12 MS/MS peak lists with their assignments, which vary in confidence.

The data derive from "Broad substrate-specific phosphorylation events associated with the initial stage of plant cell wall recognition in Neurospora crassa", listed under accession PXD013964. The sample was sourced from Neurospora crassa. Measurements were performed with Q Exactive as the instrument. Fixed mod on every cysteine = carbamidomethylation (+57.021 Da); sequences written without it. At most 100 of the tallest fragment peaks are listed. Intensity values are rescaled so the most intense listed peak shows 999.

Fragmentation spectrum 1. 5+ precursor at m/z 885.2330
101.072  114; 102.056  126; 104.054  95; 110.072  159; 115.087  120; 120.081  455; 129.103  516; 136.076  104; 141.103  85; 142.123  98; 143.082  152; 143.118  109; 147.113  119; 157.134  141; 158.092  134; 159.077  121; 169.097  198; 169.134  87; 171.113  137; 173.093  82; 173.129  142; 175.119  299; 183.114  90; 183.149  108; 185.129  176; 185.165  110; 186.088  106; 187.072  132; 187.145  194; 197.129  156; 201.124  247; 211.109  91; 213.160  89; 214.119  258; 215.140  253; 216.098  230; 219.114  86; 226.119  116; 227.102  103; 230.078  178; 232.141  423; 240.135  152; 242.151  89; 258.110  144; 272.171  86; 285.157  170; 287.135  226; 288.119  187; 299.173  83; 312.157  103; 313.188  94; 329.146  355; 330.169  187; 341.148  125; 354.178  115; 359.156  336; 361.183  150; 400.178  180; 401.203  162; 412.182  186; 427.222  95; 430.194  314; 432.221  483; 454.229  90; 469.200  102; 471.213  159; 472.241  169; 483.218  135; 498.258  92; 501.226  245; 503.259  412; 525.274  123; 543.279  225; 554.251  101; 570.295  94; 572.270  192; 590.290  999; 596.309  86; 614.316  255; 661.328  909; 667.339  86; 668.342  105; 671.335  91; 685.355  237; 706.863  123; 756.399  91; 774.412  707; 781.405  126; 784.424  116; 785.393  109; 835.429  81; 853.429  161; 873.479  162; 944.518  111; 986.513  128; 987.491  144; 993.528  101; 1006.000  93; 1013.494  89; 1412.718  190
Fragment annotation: none
Call: no reliable match

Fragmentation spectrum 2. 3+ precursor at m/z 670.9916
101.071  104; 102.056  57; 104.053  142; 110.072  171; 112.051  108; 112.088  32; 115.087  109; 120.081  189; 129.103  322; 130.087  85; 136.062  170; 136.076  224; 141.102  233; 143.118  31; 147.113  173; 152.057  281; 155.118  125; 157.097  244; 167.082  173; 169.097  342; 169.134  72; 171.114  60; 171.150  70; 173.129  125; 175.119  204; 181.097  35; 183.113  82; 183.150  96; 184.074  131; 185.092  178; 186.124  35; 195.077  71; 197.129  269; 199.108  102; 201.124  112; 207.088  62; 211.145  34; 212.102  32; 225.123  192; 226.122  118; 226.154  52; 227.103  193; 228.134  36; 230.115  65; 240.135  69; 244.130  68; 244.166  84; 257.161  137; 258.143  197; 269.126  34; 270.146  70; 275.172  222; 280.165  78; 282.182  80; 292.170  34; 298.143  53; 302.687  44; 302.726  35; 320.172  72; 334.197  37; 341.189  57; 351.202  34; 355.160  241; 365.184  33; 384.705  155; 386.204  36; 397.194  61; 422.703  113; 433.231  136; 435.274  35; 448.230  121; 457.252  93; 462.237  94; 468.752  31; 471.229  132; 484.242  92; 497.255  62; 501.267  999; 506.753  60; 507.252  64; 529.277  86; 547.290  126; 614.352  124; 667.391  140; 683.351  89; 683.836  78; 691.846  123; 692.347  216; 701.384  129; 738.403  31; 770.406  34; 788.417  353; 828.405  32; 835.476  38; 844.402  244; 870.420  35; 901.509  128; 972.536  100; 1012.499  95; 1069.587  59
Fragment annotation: y1 +K = 147.113, y2 +Q = 275.172, y4 +PE = 501.267, y5 +L = 614.352, y6 +S = 701.384, y7 +S = 788.417, y8 +L = 901.509, y9 +A = 972.536, y10 +P = 1069.587, b2 +SP = 185.092, b5 +YKA = 547.290, y1-H2O = 129.103, y1-NH3 = 130.087, y2-H2O = 257.161, y2-NH3 = 258.143, y3-H2O = 386.204, y4-NH3 = 484.242, y7-H2O = 770.406, b2-H2O = 167.082, b4-NH3++ = 230.115, b5-H2O = 529.277, b8-H3PO4 = 844.402, b8-H3PO4++ = 422.703, b9-H3PO4++ = 471.229, b10-H3PO4 = 1012.499, b10-H3PO4++ = 506.753, a2 = 157.097, internal AP-CO = 141.102, internal AP = 169.097, internal LS-CO = 173.129, internal LS-H2O = 183.113, internal LP-CO = 183.150, internal PE-CO = 199.108, internal LS = 201.124, internal LP = 211.145, internal PE = 227.103, internal PAL = 282.182, internal YK = 292.170, internal PEQ = 355.160, imm. Q = 101.071, imm. E = 102.056, imm. M = 104.053, imm. Y = 136.076, b10-H3PO4++ isotope = 507.252
Call: SPYKAPS[Phospho]MPALSSLPEQK
Estimated probability: 0.95

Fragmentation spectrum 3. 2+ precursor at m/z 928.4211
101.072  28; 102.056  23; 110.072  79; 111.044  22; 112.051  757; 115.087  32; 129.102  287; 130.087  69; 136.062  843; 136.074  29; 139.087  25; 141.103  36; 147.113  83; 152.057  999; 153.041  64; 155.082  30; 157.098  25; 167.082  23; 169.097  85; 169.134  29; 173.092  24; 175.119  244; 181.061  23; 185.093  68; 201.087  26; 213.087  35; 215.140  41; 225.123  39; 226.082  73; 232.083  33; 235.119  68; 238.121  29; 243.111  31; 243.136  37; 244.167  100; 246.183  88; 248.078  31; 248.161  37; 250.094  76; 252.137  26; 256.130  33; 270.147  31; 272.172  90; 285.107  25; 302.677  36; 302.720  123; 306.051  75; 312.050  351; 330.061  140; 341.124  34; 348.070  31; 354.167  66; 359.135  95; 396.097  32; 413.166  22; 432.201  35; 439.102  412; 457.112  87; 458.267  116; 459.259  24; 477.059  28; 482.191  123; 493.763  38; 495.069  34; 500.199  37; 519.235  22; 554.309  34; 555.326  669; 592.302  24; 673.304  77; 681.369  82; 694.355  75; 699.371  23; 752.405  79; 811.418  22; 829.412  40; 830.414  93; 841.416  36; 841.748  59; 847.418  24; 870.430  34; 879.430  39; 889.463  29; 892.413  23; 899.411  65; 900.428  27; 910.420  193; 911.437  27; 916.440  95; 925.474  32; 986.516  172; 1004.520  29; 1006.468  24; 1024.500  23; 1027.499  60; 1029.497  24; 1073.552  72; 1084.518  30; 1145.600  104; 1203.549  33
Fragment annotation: y1 +R = 175.119, y4 +PSV = 458.267, y5 +P = 555.326, y10 = 1084.518, b2 +EL = 243.136, b9 = 1006.468, y7-H3PO4 = 681.369, y8-H3PO4 = 752.405, y9-H3PO4 = 889.463, y10-H3PO4 = 986.516, y10-H3PO4++ = 493.763, y11-H3PO4 = 1073.552, b2-H2O = 225.123, b3-H2O = 354.167, b12-H3PO4 = 1203.549, a1 = 102.056, a2 = 215.140, precursor-H3PO4++ = 879.430, imm. Q = 101.072, imm. H = 110.072
Call: ELEANQSPHAGS[Phospho]PPSVR
Estimated probability: 0.99

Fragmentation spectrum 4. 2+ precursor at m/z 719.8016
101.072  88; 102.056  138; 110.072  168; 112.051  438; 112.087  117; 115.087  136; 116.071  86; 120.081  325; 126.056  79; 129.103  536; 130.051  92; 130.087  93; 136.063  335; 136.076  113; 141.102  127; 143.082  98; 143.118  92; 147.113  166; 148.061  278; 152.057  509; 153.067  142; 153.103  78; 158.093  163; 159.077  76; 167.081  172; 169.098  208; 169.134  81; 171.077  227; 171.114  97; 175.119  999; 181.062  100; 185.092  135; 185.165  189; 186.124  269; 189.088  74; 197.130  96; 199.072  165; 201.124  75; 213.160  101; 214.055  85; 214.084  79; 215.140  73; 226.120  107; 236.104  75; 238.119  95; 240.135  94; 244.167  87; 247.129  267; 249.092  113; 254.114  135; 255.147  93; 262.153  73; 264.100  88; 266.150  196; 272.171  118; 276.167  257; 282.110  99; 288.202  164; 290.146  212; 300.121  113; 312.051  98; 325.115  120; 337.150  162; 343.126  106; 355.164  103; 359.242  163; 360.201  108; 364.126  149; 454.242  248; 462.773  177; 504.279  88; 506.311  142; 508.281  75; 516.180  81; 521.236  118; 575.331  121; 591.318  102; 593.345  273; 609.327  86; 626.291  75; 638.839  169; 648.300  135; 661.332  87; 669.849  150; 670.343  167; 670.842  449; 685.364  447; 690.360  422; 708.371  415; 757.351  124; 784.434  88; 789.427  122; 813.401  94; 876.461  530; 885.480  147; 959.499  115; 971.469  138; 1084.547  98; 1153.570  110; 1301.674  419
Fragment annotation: y1 +R = 175.119, y2 +I = 288.202, y3 +A = 359.242, y4 +F = 506.311, y5 +S = 593.345, y6 +D = 708.371, y1-NH3 = 158.093, y5-H2O = 575.331, y6-H2O = 690.360, y7-H2O = 789.427, y8-H3PO4 = 876.461, b2-H2O = 199.072, b3-H2O = 300.121, a1 = 102.056, a2 = 189.088, imm. R-NH3 = 112.087, imm. F = 120.081
Call: ESTM[Oxidation]S[Phospho]VDSFAIR
Estimated probability: 0.65
Competing matches: ESTM[Oxidation]SVDS[Phospho]FAIR, probability 0.30
The peaks do not settle the modification site.

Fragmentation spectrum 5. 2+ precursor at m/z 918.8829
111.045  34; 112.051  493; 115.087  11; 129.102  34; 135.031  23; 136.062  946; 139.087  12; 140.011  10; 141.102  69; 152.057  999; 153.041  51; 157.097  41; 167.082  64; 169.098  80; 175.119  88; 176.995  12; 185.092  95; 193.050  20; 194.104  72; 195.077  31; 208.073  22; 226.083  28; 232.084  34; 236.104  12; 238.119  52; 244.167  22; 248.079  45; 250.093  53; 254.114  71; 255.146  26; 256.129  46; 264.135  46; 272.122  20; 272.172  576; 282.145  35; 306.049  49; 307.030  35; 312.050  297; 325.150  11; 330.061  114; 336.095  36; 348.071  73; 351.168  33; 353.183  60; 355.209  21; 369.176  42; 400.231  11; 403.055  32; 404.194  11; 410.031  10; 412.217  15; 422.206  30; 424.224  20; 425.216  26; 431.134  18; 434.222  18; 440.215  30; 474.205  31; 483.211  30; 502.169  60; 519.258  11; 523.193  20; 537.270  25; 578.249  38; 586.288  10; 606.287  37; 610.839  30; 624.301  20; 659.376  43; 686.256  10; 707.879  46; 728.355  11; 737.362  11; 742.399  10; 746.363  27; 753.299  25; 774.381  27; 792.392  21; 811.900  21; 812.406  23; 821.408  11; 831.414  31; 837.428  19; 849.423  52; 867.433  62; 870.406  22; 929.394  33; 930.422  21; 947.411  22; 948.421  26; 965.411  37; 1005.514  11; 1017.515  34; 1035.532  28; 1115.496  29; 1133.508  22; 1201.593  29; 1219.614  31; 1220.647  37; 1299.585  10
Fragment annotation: y1 +R = 175.119, y2 +P = 272.172, y9 = 965.411, y9++ = 483.211, y11 +PA = 1133.508, b2 +AP = 169.098, b3 +S = 256.129, b4 +P = 353.183, y2-NH3 = 255.146, y3-H3PO4 = 355.209, y4-NH3 = 523.193, y6-H3PO4 = 586.288, y7-H2O = 753.299, y9-H3PO4 = 867.433, y9-H2O = 947.411, y9-H3PO4++ = 434.222, y9-H2O++ = 474.205, y11-H3PO4 = 1035.532, y11-H2O = 1115.496, y13-H3PO4 = 1219.614, y13-H2O = 1299.585, b3-H2O = 238.119, b5-H3PO4 = 422.206, b5-H2O = 502.169, b6-H3PO4 = 519.258, b7-H3PO4 = 606.287, b7-H2O = 686.256, b9-H3PO4 = 774.381, a2 = 141.102, internal PSP-H2O = 264.135, internal PSP = 282.145, y9-H2O isotope = 948.421
Call: APSPS[Phospho]PSPAPPSGSST[Phospho]PR
Estimated probability: 0.60
Competing matches: APSPSPS[Phospho]PAPPSGSST[Phospho]PR, probability 0.15; APS[Phospho]PSPSPAPPSGSST[Phospho]PR, probability 0.10
The peaks do not settle the modification site.

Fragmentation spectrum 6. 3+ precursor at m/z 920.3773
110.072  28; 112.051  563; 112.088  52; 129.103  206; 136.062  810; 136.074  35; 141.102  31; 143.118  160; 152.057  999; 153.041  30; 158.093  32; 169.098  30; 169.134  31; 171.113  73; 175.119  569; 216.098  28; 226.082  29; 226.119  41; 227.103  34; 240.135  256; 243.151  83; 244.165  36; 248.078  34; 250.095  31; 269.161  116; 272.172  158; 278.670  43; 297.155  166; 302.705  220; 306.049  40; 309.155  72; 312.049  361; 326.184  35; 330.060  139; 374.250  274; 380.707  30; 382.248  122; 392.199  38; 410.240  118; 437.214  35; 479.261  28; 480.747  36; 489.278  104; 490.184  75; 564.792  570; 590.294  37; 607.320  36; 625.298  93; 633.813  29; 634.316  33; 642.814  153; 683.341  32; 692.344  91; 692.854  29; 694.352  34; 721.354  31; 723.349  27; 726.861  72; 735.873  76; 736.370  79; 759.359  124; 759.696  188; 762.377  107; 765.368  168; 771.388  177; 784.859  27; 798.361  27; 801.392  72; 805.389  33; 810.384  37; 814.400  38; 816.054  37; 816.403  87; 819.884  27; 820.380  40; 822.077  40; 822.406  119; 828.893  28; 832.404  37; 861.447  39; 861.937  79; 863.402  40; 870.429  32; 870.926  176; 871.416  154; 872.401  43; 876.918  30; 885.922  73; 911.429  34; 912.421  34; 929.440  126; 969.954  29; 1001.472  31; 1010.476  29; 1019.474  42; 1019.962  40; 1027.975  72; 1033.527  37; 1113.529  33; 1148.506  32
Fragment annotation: none
Call: no confident match

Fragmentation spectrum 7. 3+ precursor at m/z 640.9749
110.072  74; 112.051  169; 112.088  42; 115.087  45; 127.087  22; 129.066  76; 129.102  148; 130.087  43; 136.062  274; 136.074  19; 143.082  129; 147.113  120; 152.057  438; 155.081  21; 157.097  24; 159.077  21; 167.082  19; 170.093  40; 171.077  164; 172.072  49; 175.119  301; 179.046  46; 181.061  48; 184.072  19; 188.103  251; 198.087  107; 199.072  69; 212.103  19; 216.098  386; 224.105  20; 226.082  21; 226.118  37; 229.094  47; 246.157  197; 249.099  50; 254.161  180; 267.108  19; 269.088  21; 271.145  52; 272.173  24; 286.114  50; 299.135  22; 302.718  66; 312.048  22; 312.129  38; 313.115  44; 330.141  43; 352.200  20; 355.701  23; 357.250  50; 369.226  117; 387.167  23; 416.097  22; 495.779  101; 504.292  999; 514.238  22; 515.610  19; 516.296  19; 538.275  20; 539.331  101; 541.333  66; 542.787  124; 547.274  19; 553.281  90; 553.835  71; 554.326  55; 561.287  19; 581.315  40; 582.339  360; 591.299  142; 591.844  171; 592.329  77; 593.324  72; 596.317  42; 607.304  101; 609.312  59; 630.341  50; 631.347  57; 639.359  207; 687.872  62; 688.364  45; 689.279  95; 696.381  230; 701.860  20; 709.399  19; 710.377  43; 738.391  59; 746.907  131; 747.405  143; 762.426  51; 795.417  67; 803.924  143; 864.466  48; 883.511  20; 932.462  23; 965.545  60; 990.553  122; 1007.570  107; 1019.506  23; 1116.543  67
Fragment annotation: none
Call: unknown

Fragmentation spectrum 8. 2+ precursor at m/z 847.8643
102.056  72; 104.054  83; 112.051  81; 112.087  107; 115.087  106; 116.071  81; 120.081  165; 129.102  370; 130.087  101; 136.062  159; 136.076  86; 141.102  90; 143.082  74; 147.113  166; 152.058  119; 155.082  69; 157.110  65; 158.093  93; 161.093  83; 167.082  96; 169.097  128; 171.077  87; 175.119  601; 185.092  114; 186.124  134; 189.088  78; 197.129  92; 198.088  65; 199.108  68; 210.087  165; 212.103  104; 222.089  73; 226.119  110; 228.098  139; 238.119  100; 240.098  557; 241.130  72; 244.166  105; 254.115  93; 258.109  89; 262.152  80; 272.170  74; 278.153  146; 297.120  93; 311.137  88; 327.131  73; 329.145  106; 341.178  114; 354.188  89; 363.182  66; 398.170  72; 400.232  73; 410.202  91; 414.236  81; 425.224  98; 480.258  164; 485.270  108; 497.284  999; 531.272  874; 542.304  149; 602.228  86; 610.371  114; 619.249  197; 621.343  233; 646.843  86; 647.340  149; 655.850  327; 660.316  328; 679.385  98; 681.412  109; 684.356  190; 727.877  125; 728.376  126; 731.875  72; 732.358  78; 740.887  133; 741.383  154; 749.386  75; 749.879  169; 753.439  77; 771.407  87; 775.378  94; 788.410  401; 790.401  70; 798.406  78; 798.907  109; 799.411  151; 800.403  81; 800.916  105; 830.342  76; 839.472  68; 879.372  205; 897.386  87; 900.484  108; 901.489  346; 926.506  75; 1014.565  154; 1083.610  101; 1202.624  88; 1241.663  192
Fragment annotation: y1 +R = 175.119, y3 +GM = 363.182, y5 +PA = 531.272, y6 +E = 660.316, y7 +K = 788.410, y8 +L = 901.489, b2 +ST = 189.088, y1-H2O = 157.110, y1-NH3 = 158.093, y10-H3PO4++ = 542.304, y12-H3PO4 = 1241.663, y12-H3PO4++ = 621.343, b2-H2O = 171.077, b3-H3PO4 = 258.109, a2 = 161.093, internal PAG = 226.119, imm. E = 102.056, imm. M = 104.054, imm. R-NH3 = 112.087
Call: STS[Phospho]SAS[Phospho]LLKEPAGMR
Estimated probability: 0.75
Competing matches: S[Phospho]TSSAS[Phospho]LLKEPAGMR, probability 0.10; ST[Phospho]SSAS[Phospho]LLKEPAGMR, probability 0.05
The peaks do not settle the modification site.

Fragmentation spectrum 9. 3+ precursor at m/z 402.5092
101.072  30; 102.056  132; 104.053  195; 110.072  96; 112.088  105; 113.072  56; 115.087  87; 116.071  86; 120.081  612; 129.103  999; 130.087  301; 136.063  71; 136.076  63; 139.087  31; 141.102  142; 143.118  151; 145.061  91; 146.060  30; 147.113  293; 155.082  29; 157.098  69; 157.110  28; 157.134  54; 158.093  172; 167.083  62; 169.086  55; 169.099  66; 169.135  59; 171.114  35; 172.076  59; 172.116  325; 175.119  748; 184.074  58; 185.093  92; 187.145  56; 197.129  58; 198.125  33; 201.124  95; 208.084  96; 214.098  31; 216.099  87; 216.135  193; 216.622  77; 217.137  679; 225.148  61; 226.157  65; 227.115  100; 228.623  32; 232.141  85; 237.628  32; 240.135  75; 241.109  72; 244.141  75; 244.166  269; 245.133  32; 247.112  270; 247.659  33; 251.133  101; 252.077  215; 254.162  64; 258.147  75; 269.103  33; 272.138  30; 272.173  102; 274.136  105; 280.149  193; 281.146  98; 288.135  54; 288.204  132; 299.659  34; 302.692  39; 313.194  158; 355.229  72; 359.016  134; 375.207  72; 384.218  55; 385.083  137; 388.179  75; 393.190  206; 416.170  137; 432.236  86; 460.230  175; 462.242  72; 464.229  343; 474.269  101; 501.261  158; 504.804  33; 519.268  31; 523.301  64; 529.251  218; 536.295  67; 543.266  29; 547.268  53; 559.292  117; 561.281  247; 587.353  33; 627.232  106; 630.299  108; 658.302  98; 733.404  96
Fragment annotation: y1 +R = 175.119, y3 +SM = 393.190, y4 +A = 464.229, y5 +P = 561.281, y5++ = 281.146, b2 +SR = 244.141, y1-H2O = 157.110, y1-NH3 = 158.093, y5-H2O = 543.266, y5-H2O++ = 272.138, y6-H3PO4 = 630.299, b2-NH3 = 227.115, b4-H2O = 460.230, b5-H3PO4 = 547.268, b5-H2O = 627.232, b5-H3PO4++ = 274.136, imm. M = 104.053, imm. R-NH3 = 112.088, imm. F = 120.081
Call: SRSFS[Phospho]PASMR
Estimated probability: 0.50
Competing matches: SRS[Phospho]FSPASMR, probability 0.45
The peaks do not settle the modification site.

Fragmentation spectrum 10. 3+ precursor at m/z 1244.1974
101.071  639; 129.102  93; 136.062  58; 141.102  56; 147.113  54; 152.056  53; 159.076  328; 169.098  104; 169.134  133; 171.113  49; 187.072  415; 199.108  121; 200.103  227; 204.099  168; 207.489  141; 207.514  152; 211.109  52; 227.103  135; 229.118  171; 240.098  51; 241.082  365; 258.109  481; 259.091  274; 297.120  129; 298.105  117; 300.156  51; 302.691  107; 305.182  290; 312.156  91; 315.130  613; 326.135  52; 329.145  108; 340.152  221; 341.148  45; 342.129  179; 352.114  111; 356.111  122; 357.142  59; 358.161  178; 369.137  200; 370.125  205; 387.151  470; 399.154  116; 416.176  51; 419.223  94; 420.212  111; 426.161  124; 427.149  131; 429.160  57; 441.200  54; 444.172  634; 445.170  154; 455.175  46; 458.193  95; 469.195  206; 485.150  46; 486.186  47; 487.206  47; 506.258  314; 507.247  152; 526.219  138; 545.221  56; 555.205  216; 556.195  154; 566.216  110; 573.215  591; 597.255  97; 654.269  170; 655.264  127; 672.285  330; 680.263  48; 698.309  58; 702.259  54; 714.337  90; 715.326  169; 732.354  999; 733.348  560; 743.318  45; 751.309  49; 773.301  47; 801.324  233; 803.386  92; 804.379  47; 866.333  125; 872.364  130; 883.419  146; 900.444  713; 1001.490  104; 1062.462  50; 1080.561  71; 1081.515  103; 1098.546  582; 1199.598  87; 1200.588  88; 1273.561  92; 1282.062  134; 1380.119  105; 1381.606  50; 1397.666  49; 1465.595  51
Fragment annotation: none
Call: unassigned

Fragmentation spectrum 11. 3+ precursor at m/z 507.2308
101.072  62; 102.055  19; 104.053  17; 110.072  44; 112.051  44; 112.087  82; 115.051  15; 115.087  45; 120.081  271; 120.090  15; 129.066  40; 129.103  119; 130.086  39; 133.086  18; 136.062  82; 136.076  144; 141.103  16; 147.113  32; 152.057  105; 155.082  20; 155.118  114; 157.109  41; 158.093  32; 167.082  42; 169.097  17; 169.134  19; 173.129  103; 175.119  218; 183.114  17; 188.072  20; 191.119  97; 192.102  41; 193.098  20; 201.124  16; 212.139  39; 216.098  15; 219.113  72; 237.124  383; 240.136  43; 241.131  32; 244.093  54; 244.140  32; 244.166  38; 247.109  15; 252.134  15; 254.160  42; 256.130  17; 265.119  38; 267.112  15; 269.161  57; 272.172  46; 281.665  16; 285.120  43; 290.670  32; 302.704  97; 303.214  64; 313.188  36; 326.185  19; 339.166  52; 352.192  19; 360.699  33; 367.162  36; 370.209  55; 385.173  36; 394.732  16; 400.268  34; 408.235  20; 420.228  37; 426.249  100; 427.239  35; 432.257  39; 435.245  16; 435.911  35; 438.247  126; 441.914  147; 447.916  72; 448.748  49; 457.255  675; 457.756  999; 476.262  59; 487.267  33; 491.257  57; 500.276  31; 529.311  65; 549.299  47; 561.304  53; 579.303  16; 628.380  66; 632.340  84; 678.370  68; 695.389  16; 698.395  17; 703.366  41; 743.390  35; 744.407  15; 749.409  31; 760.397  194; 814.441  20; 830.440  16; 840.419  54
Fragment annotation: y1 +R = 175.119, y2 +K = 303.214, y3 +E = 432.257, y4 +E = 561.304, y5 +A = 632.340, y6 +A = 703.366, y6++ = 352.192, y7 +G = 760.397, b2 +TY = 265.119, y1-H2O = 157.109, y1-NH3 = 158.093, y12-H3PO4++ = 579.303, b2-H2O = 247.109, a2 = 237.124, internal TGG = 216.098, internal IGAA = 313.188, imm. E = 102.055, imm. R-NH3 = 112.087, imm. Y = 136.076
Call: TYTGGS[Phospho]IGAAEEKR
Estimated probability: 0.50
Competing matches: TYT[Phospho]GGSIGAAEEKR, probability 0.45
The peaks do not settle the modification site.

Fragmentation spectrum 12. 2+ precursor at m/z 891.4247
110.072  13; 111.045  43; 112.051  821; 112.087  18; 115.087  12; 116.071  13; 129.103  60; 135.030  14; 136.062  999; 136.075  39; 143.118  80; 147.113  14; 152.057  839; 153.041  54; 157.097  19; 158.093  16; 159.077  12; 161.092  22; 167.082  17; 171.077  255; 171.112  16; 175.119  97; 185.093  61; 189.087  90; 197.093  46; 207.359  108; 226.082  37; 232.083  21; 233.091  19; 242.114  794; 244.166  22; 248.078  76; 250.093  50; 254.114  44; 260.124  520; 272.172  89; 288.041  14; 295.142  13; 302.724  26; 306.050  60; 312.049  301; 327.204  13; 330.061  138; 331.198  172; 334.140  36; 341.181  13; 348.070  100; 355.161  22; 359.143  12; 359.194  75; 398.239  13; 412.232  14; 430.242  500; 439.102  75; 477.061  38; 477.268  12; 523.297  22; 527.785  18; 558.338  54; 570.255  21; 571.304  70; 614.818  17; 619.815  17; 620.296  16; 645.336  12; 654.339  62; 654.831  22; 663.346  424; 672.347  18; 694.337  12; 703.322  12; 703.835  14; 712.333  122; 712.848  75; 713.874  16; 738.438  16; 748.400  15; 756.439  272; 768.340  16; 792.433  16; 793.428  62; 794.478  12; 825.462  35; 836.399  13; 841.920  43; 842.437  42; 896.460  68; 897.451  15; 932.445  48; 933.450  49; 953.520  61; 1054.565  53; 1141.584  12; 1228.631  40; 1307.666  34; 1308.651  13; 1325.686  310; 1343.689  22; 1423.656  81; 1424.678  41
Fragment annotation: y1 +R = 175.119, y4 +PSA = 430.242, y5 +K = 558.338, y7 +PT = 756.439, y12++ = 620.296, y14 +PS = 1423.656, y14++ = 712.333, b2 +TS = 189.087, b3 +A = 260.124, b4 +V = 359.194, y1-NH3 = 158.093, y4-H2O = 412.232, y8-H3PO4 = 825.462, y10-H3PO4 = 953.520, y10-H3PO4++ = 477.268, y11-H3PO4 = 1054.565, y11-H3PO4++ = 527.785, y12-H3PO4 = 1141.584, y12-H3PO4++ = 571.304, y13-H3PO4 = 1228.631, y13-H3PO4++ = 614.818, y14-H3PO4 = 1325.686, y14-H3PO4++ = 663.346, y14-H2O++ = 703.322, y16-H3PO4++ = 748.400, b2-H2O = 171.077, b3-H2O = 242.114, b4-H2O = 341.181, a2 = 161.092, a4 = 331.198, precursor-H3PO4++ = 842.437, internal AV-CO = 143.118, internal PS-CO = 157.097, internal SA = 159.077, internal PS-H2O = 167.082, internal AV = 171.112, internal PS = 185.093, internal PTK = 327.204, imm. R-NH3 = 112.087, y14-H2O++ isotope = 703.835, y14 isotope = 1424.678
Call: TSAVPSSTGAS[Phospho]PTKPSAR
Estimated probability: 0.98